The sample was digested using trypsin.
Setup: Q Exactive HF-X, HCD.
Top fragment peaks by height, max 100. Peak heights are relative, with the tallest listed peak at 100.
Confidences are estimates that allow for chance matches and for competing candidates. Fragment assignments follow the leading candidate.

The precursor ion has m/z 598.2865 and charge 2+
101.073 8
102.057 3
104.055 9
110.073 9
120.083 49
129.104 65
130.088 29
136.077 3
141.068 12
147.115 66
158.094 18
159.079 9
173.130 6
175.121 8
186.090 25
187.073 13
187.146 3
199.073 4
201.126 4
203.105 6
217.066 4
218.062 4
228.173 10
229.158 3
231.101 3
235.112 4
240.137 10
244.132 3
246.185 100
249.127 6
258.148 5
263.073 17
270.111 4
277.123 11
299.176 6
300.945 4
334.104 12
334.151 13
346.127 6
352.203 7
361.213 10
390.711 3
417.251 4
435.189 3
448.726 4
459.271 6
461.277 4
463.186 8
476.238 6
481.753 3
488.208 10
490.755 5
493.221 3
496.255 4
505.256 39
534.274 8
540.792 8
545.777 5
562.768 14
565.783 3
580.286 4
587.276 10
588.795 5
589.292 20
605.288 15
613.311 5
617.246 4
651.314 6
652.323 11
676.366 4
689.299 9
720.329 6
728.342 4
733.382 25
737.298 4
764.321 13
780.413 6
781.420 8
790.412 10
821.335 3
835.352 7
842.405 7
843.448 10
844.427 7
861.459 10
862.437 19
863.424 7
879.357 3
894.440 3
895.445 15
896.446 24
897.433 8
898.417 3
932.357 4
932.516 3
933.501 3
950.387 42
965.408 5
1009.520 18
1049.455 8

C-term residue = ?
The residue is lysine (K).

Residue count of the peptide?
Number of residues: 10.

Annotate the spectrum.
y1 (147.115); y2 (246.185); y3 (361.213); y4 (476.238); y5 (605.288); y6 (733.382); y8²⁺ (505.256); y9²⁺ (562.768); b2 (187.073); b4 (463.186); b6 (720.329); b7 (835.352); b8 (950.387); b9 (1049.455); y1-H2O (129.104); y1-NH3 (130.088); y2-H2O (228.173); y2-NH3 (229.158); y5-H2O (587.276); a2 (159.079); a4 (435.189); int(KEN[+0.9840]D) (488.208); immonium E (102.057); immonium F (120.083)

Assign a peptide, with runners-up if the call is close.
ADFEKEN[+0.9840]DVK
Match probability: 99%

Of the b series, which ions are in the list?
b2, b4, b6, b7, b8 and b9.

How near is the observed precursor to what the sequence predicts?
Taking 598.2775 as the calculated m/z, the error equals +15.0 ppm.